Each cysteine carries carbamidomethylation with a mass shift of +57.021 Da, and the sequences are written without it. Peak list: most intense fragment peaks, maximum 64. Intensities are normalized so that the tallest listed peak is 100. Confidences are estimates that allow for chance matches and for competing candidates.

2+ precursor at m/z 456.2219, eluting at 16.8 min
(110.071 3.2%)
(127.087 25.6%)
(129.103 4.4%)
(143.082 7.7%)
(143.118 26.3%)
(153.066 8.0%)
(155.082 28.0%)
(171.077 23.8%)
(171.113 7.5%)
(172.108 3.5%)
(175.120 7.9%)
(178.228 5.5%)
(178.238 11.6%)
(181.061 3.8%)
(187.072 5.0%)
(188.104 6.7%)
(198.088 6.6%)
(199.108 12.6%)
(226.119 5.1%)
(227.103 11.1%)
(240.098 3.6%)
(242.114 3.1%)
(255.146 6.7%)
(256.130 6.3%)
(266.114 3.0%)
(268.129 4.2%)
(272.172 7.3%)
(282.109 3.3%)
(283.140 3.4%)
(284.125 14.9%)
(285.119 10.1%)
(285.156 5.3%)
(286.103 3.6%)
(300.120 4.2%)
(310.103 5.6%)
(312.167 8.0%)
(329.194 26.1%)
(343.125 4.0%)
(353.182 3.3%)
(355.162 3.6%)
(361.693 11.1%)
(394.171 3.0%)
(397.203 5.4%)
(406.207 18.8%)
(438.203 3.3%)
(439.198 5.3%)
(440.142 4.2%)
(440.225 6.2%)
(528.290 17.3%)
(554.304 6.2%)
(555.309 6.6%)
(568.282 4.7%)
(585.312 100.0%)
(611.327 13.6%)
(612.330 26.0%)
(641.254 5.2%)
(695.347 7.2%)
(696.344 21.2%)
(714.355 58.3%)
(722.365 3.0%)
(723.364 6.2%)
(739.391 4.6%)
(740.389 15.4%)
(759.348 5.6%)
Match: [Carbamyl]-GPEGAQGPR
P(correct): 85%
Competing matches: something unlisted (prob. 15%)
Modified residues: carbamylation on the N-terminus; Chemical formula: C36H58N14O14; Calculated mass: 910.4257 Da; Mass error: +3.9 ppm; Explained intensity: 57%; Protein: Collagen alpha-1(II) chain (COL2A1, P02458); Position in protein: 384-392
Fragment assignments:
- GP-CO internal, 127.087
- GP internal, 155.082
- y1+, 175.120
- EG internal, 187.072
- b2+, 198.088
- PE-CO internal, 199.108
- PE internal, 227.103
- y2-NH3+, 255.146
- PEG-H2O internal, 266.114
- y2+, 272.172
- QGP internal, 283.140
- PEG internal, 284.125
- y3-NH3+, 312.167
- y3+, 329.194
- PEGA internal, 355.162
- y8-H2O++, 397.203
- y8++, 406.207
- y4-NH3+, 440.225
- y5+, 528.290
- y6-NH3+, 568.282
- y6+, 585.312
- y7-H2O+, 696.344
- y7+, 714.355

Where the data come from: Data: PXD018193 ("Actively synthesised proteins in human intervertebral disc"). The sample analysed here came from Homo sapiens. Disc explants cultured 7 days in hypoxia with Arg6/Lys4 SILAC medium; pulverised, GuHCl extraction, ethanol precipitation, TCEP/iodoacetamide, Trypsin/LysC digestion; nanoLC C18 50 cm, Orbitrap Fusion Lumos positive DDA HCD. The sample: material: annulus fibrosus; clinical group: adolescent idiopathic scoliosis (young, non-degenerated); treatment: ex vivo explant culture with heavy arginine and lysine in hypoxia (1% oxygen); time: 7 days; medium: arginine- and lysine-free alpha-MEM with 10% dialysed FBS, Arg6 and Lys4. The peptides come from proteins digested with trypsin. Setup: Orbitrap Fusion Lumos, HCD.